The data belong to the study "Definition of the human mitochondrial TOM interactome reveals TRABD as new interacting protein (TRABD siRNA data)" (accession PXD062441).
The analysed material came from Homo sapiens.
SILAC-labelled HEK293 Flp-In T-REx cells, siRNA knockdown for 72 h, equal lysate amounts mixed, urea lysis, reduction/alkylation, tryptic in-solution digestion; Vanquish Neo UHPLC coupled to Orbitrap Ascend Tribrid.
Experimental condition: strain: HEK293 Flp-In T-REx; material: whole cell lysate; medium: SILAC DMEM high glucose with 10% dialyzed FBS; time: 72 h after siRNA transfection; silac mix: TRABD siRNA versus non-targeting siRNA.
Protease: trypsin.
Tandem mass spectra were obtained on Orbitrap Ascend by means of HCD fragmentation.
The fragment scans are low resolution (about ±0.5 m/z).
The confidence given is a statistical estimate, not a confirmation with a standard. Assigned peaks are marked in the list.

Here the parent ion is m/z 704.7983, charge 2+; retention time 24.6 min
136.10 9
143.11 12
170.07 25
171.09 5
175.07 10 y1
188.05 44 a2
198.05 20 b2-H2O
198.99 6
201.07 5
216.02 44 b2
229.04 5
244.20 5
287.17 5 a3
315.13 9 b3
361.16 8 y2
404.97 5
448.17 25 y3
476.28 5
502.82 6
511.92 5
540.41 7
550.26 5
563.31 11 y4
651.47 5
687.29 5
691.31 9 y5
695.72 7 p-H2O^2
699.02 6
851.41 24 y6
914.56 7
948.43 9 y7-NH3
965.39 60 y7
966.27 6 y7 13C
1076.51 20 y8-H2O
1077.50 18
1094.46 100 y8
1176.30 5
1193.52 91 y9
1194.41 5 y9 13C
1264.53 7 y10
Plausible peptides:
#1 (+57.02)-SAVENC(+57.02)QDSWR | more likely than not, 80%
Neutral mass: 1407.582 Da